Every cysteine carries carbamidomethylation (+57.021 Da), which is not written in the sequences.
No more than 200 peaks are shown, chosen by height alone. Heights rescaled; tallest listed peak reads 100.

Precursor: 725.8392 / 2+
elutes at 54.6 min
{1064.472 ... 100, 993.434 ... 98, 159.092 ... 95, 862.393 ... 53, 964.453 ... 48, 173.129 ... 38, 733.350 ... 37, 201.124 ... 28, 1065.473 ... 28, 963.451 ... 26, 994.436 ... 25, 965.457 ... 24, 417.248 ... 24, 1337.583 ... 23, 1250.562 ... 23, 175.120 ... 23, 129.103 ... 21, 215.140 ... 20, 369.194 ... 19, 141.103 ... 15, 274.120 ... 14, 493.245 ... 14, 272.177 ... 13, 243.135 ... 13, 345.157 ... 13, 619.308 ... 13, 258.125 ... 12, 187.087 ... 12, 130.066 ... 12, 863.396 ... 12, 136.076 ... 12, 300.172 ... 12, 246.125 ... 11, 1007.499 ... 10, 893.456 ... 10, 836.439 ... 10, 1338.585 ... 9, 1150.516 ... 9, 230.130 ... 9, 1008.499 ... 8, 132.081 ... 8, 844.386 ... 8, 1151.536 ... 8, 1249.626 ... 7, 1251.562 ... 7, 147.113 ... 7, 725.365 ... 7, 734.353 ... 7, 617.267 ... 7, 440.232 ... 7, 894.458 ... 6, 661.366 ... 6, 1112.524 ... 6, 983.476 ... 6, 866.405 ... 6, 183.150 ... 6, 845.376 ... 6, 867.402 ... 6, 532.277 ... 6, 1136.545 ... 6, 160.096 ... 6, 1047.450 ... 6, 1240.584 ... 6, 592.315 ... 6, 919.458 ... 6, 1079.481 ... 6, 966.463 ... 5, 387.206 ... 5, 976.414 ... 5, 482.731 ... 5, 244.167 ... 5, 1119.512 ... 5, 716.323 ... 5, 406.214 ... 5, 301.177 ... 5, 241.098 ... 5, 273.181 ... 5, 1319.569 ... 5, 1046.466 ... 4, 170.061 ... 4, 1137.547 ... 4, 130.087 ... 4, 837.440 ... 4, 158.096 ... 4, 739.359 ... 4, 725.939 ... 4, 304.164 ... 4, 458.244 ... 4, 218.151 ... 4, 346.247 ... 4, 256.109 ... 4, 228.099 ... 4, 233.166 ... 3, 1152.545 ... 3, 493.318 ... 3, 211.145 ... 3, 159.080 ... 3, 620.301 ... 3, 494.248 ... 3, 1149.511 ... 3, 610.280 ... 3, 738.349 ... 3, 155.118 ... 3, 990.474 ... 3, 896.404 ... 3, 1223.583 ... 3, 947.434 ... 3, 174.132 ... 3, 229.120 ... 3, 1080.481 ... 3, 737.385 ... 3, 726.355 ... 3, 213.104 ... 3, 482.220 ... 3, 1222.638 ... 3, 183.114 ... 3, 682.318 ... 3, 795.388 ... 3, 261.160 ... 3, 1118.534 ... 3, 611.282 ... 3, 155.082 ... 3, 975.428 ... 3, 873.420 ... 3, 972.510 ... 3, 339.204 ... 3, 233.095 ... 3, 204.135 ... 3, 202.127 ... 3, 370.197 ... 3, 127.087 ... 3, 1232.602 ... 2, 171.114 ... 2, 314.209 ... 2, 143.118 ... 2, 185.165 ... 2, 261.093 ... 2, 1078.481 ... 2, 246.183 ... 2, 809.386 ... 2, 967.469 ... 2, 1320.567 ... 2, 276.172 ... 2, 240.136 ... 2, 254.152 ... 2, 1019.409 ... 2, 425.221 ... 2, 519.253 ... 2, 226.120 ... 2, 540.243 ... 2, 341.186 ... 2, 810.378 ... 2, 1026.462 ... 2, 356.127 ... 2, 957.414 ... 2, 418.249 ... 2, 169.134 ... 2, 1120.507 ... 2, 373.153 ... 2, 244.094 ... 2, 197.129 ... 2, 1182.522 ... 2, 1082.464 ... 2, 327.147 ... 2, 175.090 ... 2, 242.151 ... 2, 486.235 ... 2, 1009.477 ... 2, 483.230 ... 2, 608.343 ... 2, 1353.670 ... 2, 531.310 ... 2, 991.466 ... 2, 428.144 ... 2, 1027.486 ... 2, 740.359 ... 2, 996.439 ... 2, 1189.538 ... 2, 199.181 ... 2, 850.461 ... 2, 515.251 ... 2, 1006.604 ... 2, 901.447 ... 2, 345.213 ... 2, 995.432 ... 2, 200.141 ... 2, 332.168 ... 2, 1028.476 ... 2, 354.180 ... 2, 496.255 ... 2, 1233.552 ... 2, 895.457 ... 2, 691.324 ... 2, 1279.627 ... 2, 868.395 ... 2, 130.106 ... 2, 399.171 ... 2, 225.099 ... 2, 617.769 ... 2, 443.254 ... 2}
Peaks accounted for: 175.12 = y1; 304.16 = y2; 417.25 = y3; 532.28 = y4; 619.31 = y5; 733.35 = y6; 862.39 = y7; 993.43 = y8; 1064.47 = y9; 1250.56 = y10; 1337.58 = y11; 201.12 = b2; 387.21 = b3; 458.24 = b4; 158.10 = y1-NH3; 515.25 = y4-NH3; 716.32 = y6-NH3; 844.39 = y7-H2O; 845.38 = y7-NH3; 975.43 = y8-H2O; 976.41 = y8-NH3; 1046.47 = y9-H2O; 1047.45 = y9-NH3; 617.27 = y10-NH3++; 1319.57 = y11-H2O; 183.11 = b2-H2O; 369.19 = b3-H2O; 440.23 = b4-H2O; 173.13 = a2; 215.14 = int(LE-CO); 229.12 = int(DL); 230.13 = int(WA-CO); 233.10 = int(ME-CO); 243.14 = int(LE); 244.09 = int(EN); 246.13 = int(SW-CO); 256.11 = int(SW-H2O); 258.13 = int(WA); 261.09 = int(ME); 274.12 = int(SW); 327.15 = int(SWA-H2O); 345.16 = int(SWA); 159.09 = imm. W; 160.10 = imm. W iso1; 174.13 = a2 iso1; 202.13 = b2 iso1; 370.20 = b3-H2O iso1; 418.25 = y3 iso1; 617.77 = y10-NH3++ iso1; 734.35 = y6 iso1; 863.40 = y7 iso1; 994.44 = y8 iso1; 995.43 = y8 iso2; 996.44 = y8 iso3; 1065.47 = y9 iso1; 1251.56 = y10 iso1; 1320.57 = y11-H2O iso1; 1338.59 = y11 iso1
Match: ISWAMENSDLER - 0.99
Elemental formula: C61H95N17O22S | Calculated monoisotopic mass: 1449.6558 Da | Explained intensity: 57% | Bonds covered: 11 of 11 | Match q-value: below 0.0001 | Protein: Phytanoyl-CoA hydroxylase-interacting protein (LOC113924093, A0A6J2DAF6) | Protein's organism: Zalophus californianus | Observed mass: 1449.664 Da

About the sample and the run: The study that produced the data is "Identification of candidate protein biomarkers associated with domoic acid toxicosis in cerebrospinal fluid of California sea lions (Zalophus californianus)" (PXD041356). The analysed material came from Zalophus californianus. Proteomics of cerebrospinal fluid from stranded California sea lions to find candidate biomarkers of domoic acid toxicosis. Animals were grouped as acute toxicosis (n=8), chronic toxicosis (n=19) or no toxicosis (n=13), with 40 post-mortem CSF samples analysed label-free. Conditions of this sample: material: cerebrospinal fluid; setting: stranded animals in rehabilitation, collected post-mortem. Cleaved with trypsin. Note that the instrument was Orbitrap Fusion Lumos.